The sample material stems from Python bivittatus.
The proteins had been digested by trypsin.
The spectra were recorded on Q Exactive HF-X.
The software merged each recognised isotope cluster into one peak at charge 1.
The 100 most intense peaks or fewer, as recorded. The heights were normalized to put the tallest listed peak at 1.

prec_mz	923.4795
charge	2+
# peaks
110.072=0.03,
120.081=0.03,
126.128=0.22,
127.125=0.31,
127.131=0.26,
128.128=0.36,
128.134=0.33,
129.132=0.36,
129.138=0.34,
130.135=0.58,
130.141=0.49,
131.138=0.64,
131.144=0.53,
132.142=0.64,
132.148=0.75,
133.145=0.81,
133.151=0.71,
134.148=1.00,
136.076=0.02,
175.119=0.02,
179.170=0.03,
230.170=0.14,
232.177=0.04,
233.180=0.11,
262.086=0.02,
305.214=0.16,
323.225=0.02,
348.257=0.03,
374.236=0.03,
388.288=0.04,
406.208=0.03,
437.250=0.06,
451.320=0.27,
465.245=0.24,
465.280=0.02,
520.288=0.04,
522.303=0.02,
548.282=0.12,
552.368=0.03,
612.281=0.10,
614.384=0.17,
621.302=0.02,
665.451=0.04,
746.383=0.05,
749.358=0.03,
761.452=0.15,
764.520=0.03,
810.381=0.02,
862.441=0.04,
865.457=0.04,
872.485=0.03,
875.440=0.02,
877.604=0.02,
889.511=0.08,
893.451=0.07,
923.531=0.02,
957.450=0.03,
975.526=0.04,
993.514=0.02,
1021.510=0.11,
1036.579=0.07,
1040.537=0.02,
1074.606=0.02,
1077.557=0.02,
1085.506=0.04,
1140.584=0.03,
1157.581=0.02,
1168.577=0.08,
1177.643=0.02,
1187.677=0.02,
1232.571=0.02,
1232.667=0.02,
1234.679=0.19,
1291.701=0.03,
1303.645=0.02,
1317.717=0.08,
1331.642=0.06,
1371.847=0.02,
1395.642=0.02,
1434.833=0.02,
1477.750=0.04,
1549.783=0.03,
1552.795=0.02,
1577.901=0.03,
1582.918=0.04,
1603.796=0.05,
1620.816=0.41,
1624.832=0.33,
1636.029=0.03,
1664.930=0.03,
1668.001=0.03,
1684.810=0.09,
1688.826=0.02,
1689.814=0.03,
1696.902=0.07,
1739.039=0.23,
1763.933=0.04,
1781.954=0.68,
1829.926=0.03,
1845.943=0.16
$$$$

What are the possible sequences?
  (+304.21)-C(+57.02)M(+15.99)PTFQFYK(+304.21) (confidence 0.99)

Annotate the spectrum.
120.081 = immonium F, 126.128 = reporter, 127.125 = reporter, 127.131 = reporter, 128.128 = reporter, 128.134 = reporter, 129.132 = reporter, 129.138 = reporter, 130.135 = reporter, 130.141 = reporter, 131.138 = reporter, 131.144 = reporter, 132.142 = reporter, 132.148 = reporter, 133.145 = reporter, 133.151 = reporter, 134.148 = reporter, 136.076 = immonium Y, 305.214 = cleaved tag, 437.250 = a1, 451.320 = y1, 465.245 = b1, 548.282 = b2-CH4SO, 612.281 = b2, 614.384 = y2, 621.302 = int PTFQF, 746.383 = b4-CH4SO, 761.452 = y3, 810.381 = b4, 872.485 = y4-NH3, 889.511 = y4, 893.451 = b5-CH4SO, 957.450 = b5, 1021.510 = b6-CH4SO, 1036.579 = y5, 1085.506 = b6, 1168.577 = b7-CH4SO, 1232.571 = b7, 1234.679 = y7, 1317.717 = y8-CH4SO, 1331.642 = b8-CH4SO, 1395.642 = b8, 1845.943 = prec

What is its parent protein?
Thioredoxin (LOC103050052, A0A9F2NHI8), residues 132 to 140.

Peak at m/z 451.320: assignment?
m/z 451.320 is identified as y1, representing the last residue (K), charge 1+.

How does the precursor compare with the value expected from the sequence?
Calc. m/z 923.4798, error -0.3 ppm.